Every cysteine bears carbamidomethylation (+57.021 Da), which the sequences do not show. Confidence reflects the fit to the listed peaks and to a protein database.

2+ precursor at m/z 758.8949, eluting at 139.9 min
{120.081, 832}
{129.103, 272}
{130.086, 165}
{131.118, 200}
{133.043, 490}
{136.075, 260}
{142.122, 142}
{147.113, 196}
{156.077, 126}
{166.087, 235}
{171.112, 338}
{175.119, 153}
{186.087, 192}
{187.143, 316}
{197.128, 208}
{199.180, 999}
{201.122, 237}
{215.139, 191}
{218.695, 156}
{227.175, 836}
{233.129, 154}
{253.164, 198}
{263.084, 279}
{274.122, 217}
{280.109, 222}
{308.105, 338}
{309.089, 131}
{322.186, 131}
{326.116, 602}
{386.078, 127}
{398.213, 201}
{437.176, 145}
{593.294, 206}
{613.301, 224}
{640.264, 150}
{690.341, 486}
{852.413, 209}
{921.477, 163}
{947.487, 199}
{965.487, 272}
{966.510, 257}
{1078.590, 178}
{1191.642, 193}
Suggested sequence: LLVANTHDTILCF
Confidence in the match: 0.85
Close rivals: none
Formula: C68H109N17O20S
Monoisotopic mass: 1515.7756 Da
Precursor mass error: -0.2 ppm
Matched intensity: 40%
Bond coverage: 4 of 12
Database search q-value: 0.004
Protein's organism: Proteus mirabilis
Specificity: one end was not made by the enzyme
Assignments: 120.08 [imm F], 133.04 [imm C(cam)], 166.09 [y1], 199.18 [a2], 227.18 [b2], 308.11 [y2-H2O], 326.12 [y2], 947.49 [b9-H2O], 1078.59 [b10]

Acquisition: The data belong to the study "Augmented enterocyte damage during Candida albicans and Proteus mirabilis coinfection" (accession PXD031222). Species listed for the study: Candida albicans and Proteus mirabilis HI4320. Proteins were proteolysed with trypsin. Acquisition was done on Q Exactive HF.